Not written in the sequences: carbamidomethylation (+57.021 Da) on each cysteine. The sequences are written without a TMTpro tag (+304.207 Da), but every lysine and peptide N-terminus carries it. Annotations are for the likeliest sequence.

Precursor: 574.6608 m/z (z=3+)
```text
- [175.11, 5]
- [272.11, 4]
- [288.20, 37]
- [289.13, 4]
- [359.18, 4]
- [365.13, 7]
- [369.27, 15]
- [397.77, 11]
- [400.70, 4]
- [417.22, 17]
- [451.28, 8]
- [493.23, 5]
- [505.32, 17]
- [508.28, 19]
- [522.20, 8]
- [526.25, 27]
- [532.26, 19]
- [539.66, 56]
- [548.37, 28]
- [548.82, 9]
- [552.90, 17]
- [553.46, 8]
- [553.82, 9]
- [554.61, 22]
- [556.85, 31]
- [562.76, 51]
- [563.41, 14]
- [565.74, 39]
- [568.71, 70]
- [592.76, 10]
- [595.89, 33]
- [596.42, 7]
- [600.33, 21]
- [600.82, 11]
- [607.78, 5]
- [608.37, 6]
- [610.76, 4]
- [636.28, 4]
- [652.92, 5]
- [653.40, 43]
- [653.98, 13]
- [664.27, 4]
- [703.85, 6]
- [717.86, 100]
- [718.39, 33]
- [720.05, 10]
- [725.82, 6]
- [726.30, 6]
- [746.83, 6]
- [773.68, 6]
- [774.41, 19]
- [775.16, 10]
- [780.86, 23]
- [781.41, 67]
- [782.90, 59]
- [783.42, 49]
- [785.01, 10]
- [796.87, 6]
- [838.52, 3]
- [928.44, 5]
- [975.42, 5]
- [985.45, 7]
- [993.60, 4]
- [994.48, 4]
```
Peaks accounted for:
288.20	y2
369.27	b1(2+)
397.77	b2(2+)
493.23	y9(2+)
532.26	y4
774.41	b9(2+)
928.44	y8
985.45	y9
Proposed peptide: KGPPSDDEIR [0.90]
Mods: only the fixed ones
Elemental formula: C62[13C]14H126N16[15N]4O24
Calculated mass: 1720.9605 Da
Error: +0.0 ppm
Backbone bonds with an ion: 5 of 9
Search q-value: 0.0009
Protein match: Cell division protein FtsI [Peptidoglycan synthetase] (KY5_3356, A0A291QA99)

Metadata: Organism: Streptomyces formicae. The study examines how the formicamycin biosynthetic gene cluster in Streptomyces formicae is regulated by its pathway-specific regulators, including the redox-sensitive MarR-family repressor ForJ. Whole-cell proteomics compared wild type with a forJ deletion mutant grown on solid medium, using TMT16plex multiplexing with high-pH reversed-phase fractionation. The sample: material: whole-cell biomass; medium: SFM agar; time: 5 days growth. Protease: trypsin. Data were collected with CID fragmentation on Orbitrap Eclipse.